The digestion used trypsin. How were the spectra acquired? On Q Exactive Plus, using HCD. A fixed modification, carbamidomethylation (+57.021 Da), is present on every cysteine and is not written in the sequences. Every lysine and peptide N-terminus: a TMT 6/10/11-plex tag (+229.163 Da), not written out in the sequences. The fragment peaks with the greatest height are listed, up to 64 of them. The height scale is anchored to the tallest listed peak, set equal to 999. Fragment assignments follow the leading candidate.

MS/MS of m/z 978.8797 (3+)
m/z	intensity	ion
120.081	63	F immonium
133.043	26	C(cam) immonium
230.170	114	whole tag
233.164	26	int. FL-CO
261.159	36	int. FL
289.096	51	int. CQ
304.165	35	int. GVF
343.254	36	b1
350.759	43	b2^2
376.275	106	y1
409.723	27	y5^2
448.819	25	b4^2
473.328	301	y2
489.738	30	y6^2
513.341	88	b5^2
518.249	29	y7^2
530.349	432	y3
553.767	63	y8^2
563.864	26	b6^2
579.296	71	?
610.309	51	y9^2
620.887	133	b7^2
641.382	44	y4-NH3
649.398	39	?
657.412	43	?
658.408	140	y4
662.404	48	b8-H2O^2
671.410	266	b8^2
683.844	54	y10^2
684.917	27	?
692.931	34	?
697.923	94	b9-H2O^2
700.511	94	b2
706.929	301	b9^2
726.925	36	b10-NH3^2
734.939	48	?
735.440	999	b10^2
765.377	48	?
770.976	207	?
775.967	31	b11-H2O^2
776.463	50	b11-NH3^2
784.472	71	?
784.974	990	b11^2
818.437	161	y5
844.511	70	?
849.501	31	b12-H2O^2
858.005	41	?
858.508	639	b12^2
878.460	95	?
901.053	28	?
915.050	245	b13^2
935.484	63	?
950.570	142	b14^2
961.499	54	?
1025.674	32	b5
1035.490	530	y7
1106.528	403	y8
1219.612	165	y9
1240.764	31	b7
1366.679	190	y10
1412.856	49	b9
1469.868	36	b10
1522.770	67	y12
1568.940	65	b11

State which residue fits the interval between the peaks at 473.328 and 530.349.
A residue mass of 57.021, that of glycine (G), matches the observed gap of 57.021.

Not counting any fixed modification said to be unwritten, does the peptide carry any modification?
Nope.

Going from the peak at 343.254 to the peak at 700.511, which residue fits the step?
The step is 357.257; lysine (K) with a TMT 6/10/11-plex tag has residue mass 357.258 and matches it.

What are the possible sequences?
LKPVETNTAGVFLAGCCQGPK (very strong)

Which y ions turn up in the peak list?
y1, y2, y3, y4, y5, y6, y7, y8, y9, y10 and y12.